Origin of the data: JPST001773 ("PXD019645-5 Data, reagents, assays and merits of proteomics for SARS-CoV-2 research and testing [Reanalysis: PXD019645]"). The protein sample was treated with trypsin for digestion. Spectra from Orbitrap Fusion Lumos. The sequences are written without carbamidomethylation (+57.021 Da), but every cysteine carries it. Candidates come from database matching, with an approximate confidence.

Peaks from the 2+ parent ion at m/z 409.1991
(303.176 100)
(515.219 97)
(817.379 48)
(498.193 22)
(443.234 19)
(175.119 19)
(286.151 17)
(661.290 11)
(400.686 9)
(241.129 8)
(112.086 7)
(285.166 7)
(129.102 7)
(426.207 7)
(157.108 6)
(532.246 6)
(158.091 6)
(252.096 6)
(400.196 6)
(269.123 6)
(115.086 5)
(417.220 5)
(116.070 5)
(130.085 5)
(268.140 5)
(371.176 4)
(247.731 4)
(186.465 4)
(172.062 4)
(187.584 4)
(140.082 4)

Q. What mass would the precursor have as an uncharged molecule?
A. 816.384 Da, found by subtracting 1.00728 from the m/z and multiplying the difference by 2.

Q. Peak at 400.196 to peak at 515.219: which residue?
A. The observed gap, 115.023, agrees with the residue mass of aspartate (D), 115.027.

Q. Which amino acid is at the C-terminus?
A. Arginine (R)

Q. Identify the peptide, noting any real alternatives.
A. REGGDQR - 98%

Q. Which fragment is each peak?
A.
immonium R-NH3 112.086
y1-H2O 157.108
y1-NH3 158.091
y1 175.119
b2-H2O 268.140
b2-NH3 269.123
y2-H2O 285.166
b2 286.151
y2 303.176
b4 400.196
precursor-NH3^2 400.686
b5-NH3 498.193
b5 515.219
y5 532.246
y6 661.290

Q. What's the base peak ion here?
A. m/z 303.176 is identified as y2, representing the last 2 residues (QR), charge 1+.

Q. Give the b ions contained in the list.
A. b2, b4 and b5.

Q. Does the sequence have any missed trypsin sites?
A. No cut occurred after R1, so the count is 1.